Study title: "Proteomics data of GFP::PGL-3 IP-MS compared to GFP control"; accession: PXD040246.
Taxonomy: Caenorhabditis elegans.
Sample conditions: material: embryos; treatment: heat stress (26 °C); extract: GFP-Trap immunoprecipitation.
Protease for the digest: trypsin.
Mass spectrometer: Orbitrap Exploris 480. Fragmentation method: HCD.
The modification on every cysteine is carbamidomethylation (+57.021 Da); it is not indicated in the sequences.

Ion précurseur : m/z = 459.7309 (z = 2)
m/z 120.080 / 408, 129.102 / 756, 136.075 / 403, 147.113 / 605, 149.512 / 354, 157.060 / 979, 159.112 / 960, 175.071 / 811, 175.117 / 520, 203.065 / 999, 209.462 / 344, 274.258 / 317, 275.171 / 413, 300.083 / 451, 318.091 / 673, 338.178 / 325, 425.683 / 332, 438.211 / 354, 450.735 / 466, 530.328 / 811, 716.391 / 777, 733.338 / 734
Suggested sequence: SDDAAALQK
How sure: 99%
Calculated monoisotopic mass: 917.4454 Da; Error: +2.0 ppm; Explained intensity: 49%; Backbone bonds with an ion: 5 of 8; Residues whose order the peaks leave open: S1-D2, A5-L7
Peak labels: 203.065 (b2), 175.071 (a2), 530.328 (y5), 716.391 (y7), 129.102 (y1-H2O), 318.091 (b3), 147.113 (y1), 300.083 (b3-H2O), 275.171 (y2)